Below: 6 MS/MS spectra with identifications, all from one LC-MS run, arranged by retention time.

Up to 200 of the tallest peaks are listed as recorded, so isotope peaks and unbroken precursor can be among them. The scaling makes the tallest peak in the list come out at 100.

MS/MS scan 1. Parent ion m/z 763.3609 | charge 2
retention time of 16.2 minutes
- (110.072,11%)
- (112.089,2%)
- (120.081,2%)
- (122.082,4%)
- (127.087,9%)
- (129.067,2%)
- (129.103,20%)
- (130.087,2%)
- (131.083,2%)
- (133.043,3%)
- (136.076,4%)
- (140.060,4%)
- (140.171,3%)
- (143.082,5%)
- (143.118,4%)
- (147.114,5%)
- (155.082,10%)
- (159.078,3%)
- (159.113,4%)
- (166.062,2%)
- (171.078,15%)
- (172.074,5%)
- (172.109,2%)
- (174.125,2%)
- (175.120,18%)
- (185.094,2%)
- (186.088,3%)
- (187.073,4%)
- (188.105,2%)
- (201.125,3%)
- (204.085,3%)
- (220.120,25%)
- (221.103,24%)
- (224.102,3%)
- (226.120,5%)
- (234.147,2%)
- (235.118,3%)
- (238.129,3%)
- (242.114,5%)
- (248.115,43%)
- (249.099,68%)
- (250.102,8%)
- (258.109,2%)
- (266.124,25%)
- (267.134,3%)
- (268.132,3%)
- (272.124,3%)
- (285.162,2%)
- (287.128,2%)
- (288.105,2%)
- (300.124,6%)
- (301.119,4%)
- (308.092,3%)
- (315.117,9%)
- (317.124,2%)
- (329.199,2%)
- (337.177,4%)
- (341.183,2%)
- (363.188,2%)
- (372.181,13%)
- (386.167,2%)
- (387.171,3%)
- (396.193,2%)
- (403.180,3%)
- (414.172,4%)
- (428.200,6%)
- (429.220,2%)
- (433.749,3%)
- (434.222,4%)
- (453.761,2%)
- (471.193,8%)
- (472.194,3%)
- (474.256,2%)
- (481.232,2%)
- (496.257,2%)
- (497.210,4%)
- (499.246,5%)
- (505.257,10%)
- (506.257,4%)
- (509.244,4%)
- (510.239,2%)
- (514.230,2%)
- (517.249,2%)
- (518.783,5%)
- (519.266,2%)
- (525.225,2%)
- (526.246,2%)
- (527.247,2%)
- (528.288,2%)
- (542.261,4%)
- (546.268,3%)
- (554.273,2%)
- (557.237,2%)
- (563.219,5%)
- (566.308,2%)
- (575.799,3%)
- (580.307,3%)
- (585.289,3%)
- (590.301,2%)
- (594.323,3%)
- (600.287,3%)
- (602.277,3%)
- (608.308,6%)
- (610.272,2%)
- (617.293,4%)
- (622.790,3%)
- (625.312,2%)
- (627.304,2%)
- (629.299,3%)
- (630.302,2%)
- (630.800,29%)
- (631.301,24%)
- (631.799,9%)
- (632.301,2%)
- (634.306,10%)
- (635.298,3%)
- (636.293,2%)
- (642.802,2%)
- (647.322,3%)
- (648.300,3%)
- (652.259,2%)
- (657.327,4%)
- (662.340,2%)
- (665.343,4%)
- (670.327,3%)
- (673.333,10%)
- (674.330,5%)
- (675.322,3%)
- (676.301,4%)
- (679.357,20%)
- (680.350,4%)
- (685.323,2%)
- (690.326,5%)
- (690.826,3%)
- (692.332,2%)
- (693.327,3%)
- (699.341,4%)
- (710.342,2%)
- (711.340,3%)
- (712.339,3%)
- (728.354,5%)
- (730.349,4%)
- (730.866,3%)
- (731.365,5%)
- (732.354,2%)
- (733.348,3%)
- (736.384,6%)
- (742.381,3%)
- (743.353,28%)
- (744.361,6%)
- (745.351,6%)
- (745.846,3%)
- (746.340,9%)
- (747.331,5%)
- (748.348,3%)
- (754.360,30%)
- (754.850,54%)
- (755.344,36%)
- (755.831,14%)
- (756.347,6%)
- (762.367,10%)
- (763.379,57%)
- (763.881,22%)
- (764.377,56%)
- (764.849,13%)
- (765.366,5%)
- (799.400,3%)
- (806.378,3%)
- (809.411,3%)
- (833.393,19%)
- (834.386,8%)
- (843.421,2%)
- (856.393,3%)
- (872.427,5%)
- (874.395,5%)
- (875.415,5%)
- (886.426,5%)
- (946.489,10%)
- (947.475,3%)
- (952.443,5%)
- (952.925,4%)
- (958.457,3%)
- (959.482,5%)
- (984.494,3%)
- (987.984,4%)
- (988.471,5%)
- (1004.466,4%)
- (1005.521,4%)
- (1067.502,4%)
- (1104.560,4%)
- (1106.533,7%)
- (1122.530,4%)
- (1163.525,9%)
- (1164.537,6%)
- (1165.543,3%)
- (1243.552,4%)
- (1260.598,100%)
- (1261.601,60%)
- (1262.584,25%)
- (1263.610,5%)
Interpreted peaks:
110.072: imm. H
112.089: imm. R-NH3
127.087: int(PG-CO)
133.043: imm. C(cam)
155.082: int(PG)
175.120: y1
235.118: int(HP)
238.129: a2
248.115: b2-H2O
249.099: b2-NH3
250.102: b2-NH3 isotope
258.109: int(QE)
266.124: b2
315.117: int(PGC[Carbamidomethyl])
403.180: b4-NH3
428.200: int(PGC[Carbamidomethyl]L)
434.222: y3
505.257: y4
506.257: y4 isotope
630.800: y11++
631.301: y11++ isotope
631.799: y11++ 2nd isotope
632.301: y11++ 3rd isotope
634.306: y5
676.301: b12++
690.326: y12-H2O++
690.826: y12-H2O++ isotope
693.327: b6
699.341: y12++
746.340: b7-H2O
747.331: b7-NH3
754.360: p-H2O++
754.850: p-NH3++
833.393: y7
874.395: b8-H2O
946.489: y8
1106.533: y9
1163.525: y10
1164.537: y10 isotope
1165.543: y10 2nd isotope
1243.552: y11-NH3
1260.598: y11
1261.601: y11 isotope
Sequence: QHPGC[Carbamidomethyl]LAQEAC[Carbamidomethyl]VR
How sure: 0.99

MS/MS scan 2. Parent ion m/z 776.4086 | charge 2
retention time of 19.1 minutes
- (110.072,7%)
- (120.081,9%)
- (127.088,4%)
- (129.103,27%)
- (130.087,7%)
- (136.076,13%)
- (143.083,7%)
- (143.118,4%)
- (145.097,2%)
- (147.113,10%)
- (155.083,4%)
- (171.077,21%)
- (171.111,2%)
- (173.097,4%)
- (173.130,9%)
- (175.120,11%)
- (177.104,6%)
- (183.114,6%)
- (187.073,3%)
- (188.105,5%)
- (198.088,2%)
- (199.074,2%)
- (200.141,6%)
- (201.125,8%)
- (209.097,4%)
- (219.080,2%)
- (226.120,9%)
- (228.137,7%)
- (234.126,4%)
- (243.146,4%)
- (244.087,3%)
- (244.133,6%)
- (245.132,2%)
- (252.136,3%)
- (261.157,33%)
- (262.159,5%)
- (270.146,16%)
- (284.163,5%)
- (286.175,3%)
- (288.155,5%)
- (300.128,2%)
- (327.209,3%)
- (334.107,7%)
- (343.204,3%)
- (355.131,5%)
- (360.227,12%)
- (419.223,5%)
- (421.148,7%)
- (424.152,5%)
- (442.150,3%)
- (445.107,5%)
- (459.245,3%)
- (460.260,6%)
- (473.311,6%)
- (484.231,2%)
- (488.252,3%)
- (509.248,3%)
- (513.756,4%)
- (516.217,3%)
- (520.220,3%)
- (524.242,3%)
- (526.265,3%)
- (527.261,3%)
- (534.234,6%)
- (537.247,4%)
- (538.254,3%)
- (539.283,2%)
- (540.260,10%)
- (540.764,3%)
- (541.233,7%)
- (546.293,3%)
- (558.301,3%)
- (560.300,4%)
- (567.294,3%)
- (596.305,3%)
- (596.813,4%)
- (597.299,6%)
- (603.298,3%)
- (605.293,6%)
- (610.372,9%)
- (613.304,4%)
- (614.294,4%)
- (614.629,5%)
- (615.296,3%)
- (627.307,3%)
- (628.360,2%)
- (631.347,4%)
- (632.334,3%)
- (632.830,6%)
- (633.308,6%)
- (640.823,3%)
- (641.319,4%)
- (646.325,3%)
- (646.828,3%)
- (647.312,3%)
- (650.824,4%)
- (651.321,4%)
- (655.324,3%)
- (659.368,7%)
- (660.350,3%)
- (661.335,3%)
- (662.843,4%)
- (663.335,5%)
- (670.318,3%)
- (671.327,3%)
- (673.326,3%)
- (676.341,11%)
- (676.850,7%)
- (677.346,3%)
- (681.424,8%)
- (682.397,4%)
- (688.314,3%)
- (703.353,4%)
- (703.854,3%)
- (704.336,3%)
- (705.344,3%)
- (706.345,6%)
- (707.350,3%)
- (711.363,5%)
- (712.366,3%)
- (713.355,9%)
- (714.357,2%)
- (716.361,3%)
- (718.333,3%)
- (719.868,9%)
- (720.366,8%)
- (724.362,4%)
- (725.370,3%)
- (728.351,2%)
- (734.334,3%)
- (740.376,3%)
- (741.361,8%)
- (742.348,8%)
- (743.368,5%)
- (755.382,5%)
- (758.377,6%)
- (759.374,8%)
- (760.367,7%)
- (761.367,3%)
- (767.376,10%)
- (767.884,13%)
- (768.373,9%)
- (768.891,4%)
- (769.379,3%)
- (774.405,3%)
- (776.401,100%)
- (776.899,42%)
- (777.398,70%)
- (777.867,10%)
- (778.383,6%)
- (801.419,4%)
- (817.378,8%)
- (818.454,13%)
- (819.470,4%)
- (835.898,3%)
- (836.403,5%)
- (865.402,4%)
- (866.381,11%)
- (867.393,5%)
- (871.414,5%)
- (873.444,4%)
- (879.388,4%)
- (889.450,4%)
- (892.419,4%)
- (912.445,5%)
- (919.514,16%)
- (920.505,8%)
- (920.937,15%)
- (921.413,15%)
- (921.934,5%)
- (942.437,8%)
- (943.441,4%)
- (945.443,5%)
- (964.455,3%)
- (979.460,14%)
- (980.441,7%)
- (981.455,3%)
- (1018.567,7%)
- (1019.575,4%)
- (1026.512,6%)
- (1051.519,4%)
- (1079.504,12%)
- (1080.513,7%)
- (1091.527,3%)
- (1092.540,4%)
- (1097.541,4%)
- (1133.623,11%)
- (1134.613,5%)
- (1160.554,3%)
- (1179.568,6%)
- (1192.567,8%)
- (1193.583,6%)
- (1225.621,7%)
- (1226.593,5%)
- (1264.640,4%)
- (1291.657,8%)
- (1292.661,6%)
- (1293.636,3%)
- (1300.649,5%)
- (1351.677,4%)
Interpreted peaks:
110.072: imm. H
129.103: y1-H2O
130.087: y1-NH3
147.113: y1
173.130: a2
183.114: b2-H2O
201.125: b2
243.146: y2-H2O
244.133: y2-NH3
261.157: y2
262.159: y2 isotope
270.146: b3-H2O
288.155: b3
334.107: int(SMD)
343.204: y3-NH3
360.227: y3
460.260: y8++
473.311: y4
516.217: b5-H2O
534.234: b5
540.260: b10++
540.764: b10++ isotope
558.301: y10-H2O++
610.372: y5
632.830: y11++
646.325: b12++
646.828: b12++ isotope
676.341: y12++
703.353: b13++
703.854: b13++ isotope
706.345: a7
707.350: a7 isotope
711.363: y13-NH3++
719.868: y13++
720.366: y13++ isotope
734.334: b7
767.884: p-NH3++
776.401: p++
776.899: p++ isotope
777.398: p++ 2nd isotope
818.454: y7
871.414: b8
919.514: y8
942.437: b9
943.441: b9 isotope
1018.567: y9
1019.575: y9 isotope
1079.504: b10
1080.513: b10 isotope
1133.623: y10
1192.567: b11
1264.640: y11
1291.657: b12
1292.661: b12 isotope
1351.677: y12
Sequence: LSSMDVTHAHLVNK
How sure: 0.99

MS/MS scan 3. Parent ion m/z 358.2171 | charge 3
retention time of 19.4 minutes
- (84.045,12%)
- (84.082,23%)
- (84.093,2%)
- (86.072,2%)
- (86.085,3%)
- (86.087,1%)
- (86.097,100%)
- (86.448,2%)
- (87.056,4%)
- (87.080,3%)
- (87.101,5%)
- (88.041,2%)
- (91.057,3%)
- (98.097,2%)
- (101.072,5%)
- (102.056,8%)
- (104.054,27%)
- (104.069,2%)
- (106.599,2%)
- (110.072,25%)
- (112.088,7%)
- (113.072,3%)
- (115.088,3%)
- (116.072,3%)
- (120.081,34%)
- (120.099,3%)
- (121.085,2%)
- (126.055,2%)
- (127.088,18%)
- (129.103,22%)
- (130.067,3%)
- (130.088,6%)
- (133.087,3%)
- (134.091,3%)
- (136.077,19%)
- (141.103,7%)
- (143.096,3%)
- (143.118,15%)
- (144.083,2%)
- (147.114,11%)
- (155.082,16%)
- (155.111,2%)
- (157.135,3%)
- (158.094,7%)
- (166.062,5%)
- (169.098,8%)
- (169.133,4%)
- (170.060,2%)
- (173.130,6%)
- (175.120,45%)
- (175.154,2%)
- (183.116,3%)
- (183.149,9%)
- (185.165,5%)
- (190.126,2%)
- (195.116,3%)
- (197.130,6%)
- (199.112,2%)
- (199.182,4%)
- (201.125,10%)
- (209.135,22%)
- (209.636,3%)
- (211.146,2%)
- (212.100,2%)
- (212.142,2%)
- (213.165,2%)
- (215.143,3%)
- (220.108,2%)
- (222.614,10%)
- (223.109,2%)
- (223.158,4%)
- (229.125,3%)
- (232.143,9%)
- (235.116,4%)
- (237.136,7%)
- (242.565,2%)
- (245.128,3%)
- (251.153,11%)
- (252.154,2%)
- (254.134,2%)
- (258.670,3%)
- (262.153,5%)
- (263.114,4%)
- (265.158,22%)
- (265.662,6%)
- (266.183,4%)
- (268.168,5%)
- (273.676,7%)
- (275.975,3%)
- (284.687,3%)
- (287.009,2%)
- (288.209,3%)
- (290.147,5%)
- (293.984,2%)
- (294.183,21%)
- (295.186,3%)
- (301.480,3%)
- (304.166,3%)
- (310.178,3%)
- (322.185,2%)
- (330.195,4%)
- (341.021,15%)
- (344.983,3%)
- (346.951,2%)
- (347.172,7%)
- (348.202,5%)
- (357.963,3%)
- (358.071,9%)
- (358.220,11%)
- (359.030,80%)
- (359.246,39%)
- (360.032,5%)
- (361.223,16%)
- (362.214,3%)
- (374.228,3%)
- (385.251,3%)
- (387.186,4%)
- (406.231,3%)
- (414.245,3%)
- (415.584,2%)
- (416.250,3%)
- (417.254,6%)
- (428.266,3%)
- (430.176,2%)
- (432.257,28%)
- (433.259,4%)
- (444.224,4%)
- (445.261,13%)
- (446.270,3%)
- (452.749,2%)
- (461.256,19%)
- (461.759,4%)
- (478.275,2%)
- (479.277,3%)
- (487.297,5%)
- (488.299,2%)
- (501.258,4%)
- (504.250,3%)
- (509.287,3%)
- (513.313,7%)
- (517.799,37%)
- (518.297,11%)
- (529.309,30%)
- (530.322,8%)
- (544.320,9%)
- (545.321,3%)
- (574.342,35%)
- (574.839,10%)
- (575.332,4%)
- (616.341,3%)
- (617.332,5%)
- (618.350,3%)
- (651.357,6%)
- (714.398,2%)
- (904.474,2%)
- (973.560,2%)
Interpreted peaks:
86.097: imm. L/I
110.072: imm. H
112.088: imm. R-NH3
158.094: y1-NH3
175.120: y1
223.158: a2
245.128: y2-NH3
251.153: b2
252.154: b2 isotope
262.153: y2
265.158: y5++
265.662: y5++ isotope
268.168: int(VPA)
294.183: int(PPV)
295.186: int(PPV) isotope
330.195: b3-H2O
348.202: b3
361.223: y3
414.245: y4-H2O
432.257: y4
433.259: y4 isotope
445.261: b4
529.309: y5
544.320: b5
545.321: b5 isotope
Sequence: LHPPVPAVSR
How sure: 0.99

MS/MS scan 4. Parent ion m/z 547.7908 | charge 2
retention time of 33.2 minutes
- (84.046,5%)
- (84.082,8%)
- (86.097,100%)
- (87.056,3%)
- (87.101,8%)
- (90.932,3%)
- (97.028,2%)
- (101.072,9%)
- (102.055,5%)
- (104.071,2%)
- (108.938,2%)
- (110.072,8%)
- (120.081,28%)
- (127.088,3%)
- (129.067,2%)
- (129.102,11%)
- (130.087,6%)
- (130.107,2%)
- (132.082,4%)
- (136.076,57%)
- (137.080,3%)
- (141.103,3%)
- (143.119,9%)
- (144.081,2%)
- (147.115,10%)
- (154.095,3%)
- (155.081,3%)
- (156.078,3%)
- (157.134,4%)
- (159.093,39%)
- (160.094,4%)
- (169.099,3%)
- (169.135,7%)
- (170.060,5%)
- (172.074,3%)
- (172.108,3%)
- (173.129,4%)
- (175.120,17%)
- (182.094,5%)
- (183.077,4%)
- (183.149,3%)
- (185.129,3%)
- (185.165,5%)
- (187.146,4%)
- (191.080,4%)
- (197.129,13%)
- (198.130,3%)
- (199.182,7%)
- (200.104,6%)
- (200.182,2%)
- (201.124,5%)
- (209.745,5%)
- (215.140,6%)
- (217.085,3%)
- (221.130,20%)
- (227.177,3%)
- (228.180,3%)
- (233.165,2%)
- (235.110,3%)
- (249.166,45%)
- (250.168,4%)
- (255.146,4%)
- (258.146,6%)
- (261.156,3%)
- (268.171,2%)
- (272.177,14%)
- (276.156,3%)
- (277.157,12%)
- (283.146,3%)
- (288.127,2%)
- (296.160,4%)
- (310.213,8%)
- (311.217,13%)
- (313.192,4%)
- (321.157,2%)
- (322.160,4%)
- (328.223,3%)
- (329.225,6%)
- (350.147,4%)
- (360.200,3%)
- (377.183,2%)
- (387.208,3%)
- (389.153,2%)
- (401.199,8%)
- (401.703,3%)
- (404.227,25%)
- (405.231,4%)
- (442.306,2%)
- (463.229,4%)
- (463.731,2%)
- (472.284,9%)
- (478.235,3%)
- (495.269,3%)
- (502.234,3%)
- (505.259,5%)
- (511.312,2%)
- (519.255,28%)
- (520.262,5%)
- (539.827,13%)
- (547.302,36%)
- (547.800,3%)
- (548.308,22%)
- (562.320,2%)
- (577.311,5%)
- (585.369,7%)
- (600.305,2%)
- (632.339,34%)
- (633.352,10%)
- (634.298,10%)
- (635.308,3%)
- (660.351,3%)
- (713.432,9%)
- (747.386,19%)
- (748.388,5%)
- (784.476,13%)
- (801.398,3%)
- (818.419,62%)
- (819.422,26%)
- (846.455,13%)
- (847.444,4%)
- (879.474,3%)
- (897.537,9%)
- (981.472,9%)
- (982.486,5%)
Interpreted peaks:
84.046: imm. Q-NH3
86.097: imm. L/I
87.101: imm. L/I isotope
101.072: imm. Q
136.076: imm. Y
137.080: imm. Y isotope
159.093: imm. W
175.120: y1
217.085: int(DT)
277.157: b2
401.199: y6-NH3++
401.703: y6-NH3++ isotope
404.227: y3
405.231: y3 isotope
502.234: y4-NH3
519.255: y4
520.262: y4 isotope
632.339: y5
801.398: y6-NH3
818.419: y6
819.422: y6 isotope
981.472: y7
Sequence: LYWIDTQR
How sure: 0.99

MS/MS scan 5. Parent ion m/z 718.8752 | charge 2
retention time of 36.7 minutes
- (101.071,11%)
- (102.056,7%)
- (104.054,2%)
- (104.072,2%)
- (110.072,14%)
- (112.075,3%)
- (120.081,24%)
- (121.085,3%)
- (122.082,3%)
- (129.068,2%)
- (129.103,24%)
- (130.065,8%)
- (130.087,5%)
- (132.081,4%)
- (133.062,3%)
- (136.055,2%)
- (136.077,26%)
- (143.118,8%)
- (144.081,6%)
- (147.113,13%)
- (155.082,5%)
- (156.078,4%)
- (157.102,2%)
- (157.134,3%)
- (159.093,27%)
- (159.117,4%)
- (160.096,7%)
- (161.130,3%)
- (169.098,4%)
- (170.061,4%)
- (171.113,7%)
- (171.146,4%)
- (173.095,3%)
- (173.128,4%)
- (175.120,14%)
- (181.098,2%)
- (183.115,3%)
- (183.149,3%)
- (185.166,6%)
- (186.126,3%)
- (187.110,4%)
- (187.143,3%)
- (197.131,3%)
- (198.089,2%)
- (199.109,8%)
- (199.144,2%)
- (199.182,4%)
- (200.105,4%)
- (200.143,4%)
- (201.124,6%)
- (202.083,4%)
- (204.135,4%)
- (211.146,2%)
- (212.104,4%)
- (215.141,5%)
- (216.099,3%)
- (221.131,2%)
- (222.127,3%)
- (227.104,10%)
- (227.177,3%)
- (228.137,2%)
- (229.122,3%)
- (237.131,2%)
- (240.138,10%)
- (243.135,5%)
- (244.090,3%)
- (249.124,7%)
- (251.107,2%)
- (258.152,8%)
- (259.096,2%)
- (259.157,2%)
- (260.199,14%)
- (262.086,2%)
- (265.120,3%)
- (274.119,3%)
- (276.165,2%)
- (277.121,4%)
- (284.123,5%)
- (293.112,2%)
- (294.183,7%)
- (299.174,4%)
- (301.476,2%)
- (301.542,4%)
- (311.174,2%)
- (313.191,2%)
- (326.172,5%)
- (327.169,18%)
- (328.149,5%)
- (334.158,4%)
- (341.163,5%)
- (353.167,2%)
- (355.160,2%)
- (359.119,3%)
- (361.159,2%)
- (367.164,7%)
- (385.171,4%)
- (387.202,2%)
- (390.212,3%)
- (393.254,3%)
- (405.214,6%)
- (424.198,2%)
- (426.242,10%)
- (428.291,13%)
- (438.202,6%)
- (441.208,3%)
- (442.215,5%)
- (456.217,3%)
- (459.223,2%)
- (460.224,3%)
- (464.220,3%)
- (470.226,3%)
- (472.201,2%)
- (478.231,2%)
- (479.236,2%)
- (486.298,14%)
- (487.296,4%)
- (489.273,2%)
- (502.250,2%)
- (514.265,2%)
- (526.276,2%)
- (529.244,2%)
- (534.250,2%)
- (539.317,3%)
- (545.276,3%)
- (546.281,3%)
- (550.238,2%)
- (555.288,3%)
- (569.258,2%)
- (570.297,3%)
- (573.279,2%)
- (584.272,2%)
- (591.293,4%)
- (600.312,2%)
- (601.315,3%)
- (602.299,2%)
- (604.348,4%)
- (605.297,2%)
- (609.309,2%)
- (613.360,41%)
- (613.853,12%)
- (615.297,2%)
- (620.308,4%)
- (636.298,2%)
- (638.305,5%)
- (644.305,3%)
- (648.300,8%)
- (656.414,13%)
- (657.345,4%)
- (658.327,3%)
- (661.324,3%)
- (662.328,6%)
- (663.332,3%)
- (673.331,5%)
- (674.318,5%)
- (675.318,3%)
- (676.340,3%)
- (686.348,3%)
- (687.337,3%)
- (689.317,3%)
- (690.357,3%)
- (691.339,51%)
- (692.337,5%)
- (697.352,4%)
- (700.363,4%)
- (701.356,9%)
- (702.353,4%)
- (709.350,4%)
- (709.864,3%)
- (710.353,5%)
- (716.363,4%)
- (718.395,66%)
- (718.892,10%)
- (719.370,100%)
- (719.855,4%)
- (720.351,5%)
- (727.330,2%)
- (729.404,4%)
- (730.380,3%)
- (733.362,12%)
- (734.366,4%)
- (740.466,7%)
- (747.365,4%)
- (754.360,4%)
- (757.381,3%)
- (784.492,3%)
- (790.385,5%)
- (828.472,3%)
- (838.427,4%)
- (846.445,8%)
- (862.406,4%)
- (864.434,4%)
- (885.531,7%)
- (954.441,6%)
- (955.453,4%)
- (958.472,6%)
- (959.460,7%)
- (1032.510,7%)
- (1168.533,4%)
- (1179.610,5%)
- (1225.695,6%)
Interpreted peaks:
102.056: a1
120.081: imm. F
121.085: imm. F isotope
129.103: y1-H2O
130.087: y1-NH3
147.113: y1
159.093: imm. W
160.096: imm. W isotope
186.126: y2-H2O
187.110: y2-NH3
204.135: y2
240.138: b2-H2O
387.202: b3-H2O
390.212: y3
405.214: b3
460.224: y4-NH3
573.279: b4-H2O
591.293: b4
662.328: y6
663.332: y6 isotope
709.864: p-H2O++
710.353: p-NH3++
733.362: y7
734.366: y7 isotope
846.445: b7
1179.610: y10
Sequence: EKFWIAANSWGK
How sure: 0.99

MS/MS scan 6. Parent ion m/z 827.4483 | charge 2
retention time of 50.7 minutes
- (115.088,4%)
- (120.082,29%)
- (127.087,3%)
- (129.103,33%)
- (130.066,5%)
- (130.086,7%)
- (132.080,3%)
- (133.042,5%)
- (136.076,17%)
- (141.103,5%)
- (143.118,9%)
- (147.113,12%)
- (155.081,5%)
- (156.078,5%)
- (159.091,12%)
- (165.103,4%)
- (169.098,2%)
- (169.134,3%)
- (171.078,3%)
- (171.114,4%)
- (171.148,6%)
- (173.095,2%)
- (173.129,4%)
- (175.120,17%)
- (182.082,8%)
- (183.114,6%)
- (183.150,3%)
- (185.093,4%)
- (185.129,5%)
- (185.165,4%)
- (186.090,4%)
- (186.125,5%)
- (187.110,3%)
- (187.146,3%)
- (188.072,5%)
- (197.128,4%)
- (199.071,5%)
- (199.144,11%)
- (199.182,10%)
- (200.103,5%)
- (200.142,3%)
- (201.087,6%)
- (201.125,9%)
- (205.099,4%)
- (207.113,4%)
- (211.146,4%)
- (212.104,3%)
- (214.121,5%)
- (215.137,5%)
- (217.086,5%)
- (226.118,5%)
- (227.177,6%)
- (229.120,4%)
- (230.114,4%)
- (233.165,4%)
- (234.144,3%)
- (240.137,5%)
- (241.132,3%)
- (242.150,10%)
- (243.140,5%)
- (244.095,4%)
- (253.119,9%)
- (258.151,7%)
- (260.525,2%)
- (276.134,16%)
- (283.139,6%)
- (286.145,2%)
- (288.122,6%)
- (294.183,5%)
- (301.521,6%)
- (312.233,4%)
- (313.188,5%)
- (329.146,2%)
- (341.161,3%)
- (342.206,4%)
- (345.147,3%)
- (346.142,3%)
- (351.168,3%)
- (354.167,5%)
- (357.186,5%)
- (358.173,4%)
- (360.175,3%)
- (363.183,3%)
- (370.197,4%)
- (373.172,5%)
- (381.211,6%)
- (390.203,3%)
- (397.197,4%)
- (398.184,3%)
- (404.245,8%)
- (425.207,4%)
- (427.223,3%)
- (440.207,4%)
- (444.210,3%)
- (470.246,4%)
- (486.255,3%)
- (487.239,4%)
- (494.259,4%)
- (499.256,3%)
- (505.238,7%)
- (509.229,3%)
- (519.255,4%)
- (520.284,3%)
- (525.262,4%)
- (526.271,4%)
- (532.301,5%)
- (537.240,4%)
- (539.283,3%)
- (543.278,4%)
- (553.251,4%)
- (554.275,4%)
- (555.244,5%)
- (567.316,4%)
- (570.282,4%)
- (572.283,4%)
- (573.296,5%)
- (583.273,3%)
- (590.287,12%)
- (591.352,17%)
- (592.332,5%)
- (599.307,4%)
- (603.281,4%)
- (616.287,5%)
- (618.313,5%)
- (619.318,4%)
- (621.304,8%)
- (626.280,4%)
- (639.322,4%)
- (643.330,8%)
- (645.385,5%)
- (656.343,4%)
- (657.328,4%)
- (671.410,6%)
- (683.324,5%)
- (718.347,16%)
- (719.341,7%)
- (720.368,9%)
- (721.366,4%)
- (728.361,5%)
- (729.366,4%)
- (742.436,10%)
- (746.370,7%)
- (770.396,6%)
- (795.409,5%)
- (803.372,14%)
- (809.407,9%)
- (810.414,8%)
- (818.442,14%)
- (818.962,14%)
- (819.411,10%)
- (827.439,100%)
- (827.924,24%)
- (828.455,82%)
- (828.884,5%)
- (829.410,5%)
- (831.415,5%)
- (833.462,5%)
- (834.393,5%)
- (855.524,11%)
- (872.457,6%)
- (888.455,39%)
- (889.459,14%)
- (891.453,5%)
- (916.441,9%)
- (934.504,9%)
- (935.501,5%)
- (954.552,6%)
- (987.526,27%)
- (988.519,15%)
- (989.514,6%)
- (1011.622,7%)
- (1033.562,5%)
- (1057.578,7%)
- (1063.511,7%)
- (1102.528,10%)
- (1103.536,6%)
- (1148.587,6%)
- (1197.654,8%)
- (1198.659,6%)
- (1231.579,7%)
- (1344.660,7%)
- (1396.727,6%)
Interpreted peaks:
120.082: imm. F
129.103: y1-H2O
130.086: y1-NH3
147.113: y1
240.137: b2-H2O
294.183: y2
381.211: y3
572.283: b10-NH3++
591.352: y5
603.281: b5-H2O
720.368: b6
721.366: b6 isotope
818.442: p-H2O++
827.439: p++
833.462: y7
934.504: b8
935.501: b8 isotope
1063.511: b9
1396.727: y12
Sequence: KETFDVTLEPLSFK
How sure: 0.99

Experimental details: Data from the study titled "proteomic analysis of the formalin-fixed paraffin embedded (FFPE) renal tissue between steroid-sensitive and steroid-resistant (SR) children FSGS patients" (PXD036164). The sample analysed here came from Homo sapiens. enzyme=trypsin. Instrument: Q Exactive HF, HCD.